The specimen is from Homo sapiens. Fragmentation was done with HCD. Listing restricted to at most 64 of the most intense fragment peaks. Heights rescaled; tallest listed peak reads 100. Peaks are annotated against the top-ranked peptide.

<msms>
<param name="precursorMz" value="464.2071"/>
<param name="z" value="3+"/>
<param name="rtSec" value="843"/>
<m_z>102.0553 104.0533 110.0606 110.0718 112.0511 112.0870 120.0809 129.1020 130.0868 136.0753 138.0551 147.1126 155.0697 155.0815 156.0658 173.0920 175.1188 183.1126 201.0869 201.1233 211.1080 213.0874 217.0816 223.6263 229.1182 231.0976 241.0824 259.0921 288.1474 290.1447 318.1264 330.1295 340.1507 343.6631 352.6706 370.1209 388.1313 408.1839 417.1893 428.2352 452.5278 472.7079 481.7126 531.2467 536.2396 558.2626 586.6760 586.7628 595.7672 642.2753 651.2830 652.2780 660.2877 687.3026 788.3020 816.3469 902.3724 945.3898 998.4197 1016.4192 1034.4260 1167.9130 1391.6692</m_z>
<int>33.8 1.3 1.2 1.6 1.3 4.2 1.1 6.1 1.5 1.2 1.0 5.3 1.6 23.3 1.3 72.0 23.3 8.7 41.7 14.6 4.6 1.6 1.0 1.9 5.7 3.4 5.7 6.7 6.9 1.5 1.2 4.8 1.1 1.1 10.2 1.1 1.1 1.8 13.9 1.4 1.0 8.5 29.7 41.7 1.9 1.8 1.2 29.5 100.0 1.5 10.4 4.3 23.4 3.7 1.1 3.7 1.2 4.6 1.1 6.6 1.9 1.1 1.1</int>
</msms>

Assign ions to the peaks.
{"102.0553": "imm. E", "112.0870": "imm. R-NH3", "173.0920": "a2", "175.1188": "y1", "201.0869": "b2", "201.1233": "int EV-CO", "211.1080": "int EV-H2O", "223.6263": "y3^2", "229.1182": "int EV", "231.0976": "int EE-CO", "241.0824": "int EE-H2O", "259.0921": "int EE", "288.1474": "y4^2", "290.1447": "y2", "330.1295": "b3", "343.6631": "y5-H2O^2", "352.6706": "y5^2", "408.1839": "y6-H2O^2", "417.1893": "y6^2", "428.2352": "y3-H2O", "472.7079": "y7-H2O^2", "481.7126": "y7^2", "531.2467": "y8^2", "558.2626": "y4-NH3", "586.7628": "y9-H2O^2", "595.7672": "y9^2", "651.2830": "y10-H2O^2", "660.2877": "y10^2", "687.3026": "y5-NH3", "816.3469": "y6-NH3", "945.3898": "y7-NH3"}

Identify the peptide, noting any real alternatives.
AEEVEEEERDR (confident)

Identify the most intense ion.
The peak at m/z 595.7672 comes from y9^2, that is, the last 9 residues (EVEEEERDR), charge 2+.

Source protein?
Ribosome biogenesis protein BRX1 homolog (BRIX1, Q8TDN6), residues 36 to 46.

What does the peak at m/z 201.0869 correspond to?
The peak at m/z 201.0869 is assigned to b2, which represents the first 2 residues (AE), charge 1+.